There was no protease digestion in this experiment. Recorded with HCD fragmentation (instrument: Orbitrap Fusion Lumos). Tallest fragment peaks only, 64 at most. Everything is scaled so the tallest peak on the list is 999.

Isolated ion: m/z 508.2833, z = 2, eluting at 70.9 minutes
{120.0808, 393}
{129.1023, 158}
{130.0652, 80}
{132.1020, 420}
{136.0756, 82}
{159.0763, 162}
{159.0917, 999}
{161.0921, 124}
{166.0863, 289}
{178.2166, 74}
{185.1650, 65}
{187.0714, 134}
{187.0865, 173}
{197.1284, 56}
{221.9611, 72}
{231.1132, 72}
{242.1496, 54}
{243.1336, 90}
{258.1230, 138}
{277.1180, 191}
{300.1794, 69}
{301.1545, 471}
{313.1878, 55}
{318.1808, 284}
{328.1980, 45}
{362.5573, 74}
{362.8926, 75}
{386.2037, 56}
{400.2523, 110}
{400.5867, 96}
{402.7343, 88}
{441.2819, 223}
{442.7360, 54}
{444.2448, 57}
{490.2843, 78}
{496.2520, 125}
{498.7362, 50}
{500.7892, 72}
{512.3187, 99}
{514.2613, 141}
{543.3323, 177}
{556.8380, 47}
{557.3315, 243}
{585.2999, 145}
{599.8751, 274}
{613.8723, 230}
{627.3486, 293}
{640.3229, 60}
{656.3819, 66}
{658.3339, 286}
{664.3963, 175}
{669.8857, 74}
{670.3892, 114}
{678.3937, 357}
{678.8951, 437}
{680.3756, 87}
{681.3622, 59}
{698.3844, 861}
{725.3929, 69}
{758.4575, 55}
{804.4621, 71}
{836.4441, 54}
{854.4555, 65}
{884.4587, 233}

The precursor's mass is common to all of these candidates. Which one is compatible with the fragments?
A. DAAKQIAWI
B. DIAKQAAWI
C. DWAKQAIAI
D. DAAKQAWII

A - DAAKQIAWI. Ion matches (b and y): 10 for A, 6 for B, 3 for C and 8 for D.

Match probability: 0.99
Peak labels:
y1 132.10
a2 159.08
imm(W) 159.09
b2 187.07
QIA internal 313.19
y2 318.18
AKQ internal 328.20
b4 386.20
AKQI internal 441.28
b8++ 442.74
b5-H2O 496.25
b5 514.26
b6 627.35
a7 670.39
b7-H2O 680.38
b7-NH3 681.36
b7 698.38
y6 758.46
b8 884.46